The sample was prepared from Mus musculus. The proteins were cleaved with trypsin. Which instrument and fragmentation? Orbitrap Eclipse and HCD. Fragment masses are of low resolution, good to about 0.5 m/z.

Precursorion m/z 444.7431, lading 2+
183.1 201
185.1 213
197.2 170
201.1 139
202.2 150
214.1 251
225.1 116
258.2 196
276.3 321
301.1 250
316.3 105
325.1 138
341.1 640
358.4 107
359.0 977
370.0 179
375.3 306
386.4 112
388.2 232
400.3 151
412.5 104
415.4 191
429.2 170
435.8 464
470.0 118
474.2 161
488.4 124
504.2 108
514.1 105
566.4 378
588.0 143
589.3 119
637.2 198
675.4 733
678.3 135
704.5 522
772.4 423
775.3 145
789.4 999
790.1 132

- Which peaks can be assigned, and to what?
  197.2: b2-NH3+, 214.1: b2+, 258.2: y2-H2O+, 276.3: y2+, 301.1: b3+, 375.3: y3+, 415.4: b4+, 435.8: parent-H2O++, 474.2: y4+, 514.1: b5+, 675.4: y6+, 789.4: y7+

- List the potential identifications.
  VNSNVVEK, probability 0.99

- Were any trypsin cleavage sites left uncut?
  It has none.

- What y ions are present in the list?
  y2, y3, y4, y6 and y7.

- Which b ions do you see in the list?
  b2, b3, b4 and b5.

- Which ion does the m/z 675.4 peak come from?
  m/z 675.4 is y6+: the last 6 residues (SNVVEK), charge 1+.